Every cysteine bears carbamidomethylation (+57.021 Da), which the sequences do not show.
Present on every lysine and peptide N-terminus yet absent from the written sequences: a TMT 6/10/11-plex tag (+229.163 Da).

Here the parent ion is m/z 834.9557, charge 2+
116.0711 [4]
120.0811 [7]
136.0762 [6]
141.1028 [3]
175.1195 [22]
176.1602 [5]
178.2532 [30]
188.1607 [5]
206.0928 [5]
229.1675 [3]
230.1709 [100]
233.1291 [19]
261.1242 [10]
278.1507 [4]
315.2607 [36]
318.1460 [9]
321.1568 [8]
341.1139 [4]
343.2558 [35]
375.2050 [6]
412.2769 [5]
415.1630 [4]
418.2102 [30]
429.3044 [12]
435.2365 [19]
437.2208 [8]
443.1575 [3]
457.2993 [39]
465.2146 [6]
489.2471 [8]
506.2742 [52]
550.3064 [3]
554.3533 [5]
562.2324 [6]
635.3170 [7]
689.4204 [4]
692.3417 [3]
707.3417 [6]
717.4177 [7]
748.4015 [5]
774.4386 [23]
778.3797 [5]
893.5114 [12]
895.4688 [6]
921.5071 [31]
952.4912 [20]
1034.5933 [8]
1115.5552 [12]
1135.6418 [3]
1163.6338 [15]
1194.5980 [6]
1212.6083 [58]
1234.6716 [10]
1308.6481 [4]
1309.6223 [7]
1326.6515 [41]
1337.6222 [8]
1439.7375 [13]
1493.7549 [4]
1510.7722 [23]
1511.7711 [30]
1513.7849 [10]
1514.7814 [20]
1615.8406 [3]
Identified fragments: 175.1195 -> y(1), 435.2365 -> y(3), 506.2742 -> y(4), 635.3170 -> y(5), 748.4015 -> y(6), 895.4688 -> y(7), 952.4912 -> y(8), 1115.5552 -> y(9), 1212.6083 -> y(10), 1326.6515 -> y(11), 343.2558 -> b(1), 457.2993 -> b(2), 554.3533 -> b(3), 717.4177 -> b(4), 774.4386 -> b(5), 921.5071 -> b(6), 1034.5933 -> b(7), 1163.6338 -> b(8), 1234.6716 -> b(9), 321.1568 -> y(2)-NH3, 418.2102 -> y(3)-NH3, 489.2471 -> y(4)-NH3, 1194.5980 -> y(10)-H2O, 1308.6481 -> y(11)-H2O, 1309.6223 -> y(11)-NH3, 315.2607 -> a(1), 429.3044 -> a(2), 689.4204 -> a(4), 893.5114 -> a(6), 1135.6418 -> a(8), 233.1291 -> internal PY-CO, 261.1242 -> internal PY, 318.1460 -> internal PYG, 465.2146 -> internal PYGF, 707.3417 -> internal PYGFIE, 120.0811 -> immonium F, 136.0762 -> immonium Y, 230.1709 -> intact tag
Putative IDs:
1. INPYGFIEAPYR	secure, 99%
Mods: only the fixed ones | Calculated mass: 1667.8874 Da | Mass error: +5.6 ppm | Species: Desulfitobacterium hafniense | Measured neutral mass: 1667.897 Da

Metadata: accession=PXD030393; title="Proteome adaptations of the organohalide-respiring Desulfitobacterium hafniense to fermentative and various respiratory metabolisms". Derived from Desulfitobacterium hafniense DCB-2. Proteins were cut into peptides with trypsin. Mass spectrometer Orbitrap Fusion Lumos, fragmentation HCD.